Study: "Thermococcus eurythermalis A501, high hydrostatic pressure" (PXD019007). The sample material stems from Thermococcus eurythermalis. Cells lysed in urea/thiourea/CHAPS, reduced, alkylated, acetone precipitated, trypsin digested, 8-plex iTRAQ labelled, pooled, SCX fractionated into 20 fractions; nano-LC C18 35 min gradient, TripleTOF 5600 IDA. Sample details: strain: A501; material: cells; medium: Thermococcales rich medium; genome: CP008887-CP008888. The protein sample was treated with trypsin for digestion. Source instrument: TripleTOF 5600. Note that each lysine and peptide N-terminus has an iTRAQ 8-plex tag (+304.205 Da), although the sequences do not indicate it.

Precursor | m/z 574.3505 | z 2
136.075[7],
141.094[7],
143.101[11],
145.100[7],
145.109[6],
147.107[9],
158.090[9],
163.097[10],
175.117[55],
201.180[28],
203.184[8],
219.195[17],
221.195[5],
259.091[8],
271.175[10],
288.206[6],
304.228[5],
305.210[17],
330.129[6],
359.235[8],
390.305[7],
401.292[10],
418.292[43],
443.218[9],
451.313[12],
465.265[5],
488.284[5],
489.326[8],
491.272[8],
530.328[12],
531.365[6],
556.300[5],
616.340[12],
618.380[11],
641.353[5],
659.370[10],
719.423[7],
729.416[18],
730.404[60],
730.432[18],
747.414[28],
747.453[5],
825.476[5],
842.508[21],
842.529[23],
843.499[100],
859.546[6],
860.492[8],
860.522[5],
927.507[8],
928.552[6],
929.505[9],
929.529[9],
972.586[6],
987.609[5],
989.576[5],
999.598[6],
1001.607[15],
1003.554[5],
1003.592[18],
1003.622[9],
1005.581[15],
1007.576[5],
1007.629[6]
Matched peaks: 175.117: y1, 288.206: y2, 401.292: y3, 530.328: y4, 659.370: y5, 730.404: y6, 418.292: b1, 489.326: b2, 618.380: b3, 747.414: b4, 860.492: b5, 158.090: y1-17, 271.175: y2-17, 641.353: y5-18, 729.416: b4-18, 842.508: b5-18, 390.305: a1, 719.423: a4, 330.129: internal AEE, 305.210: whole tag
Matches:
  IAEEILR | 99%
Elemental formula: C44[13C]7H90N13[15N]O15 | Mass error: -4.4 ppm | Cleavages seen: 6 of 6 | Protein match: ATPase (TEU_10140, A0A097QW06) | Protein positions: 290-296 | Order not shown by the fragments: none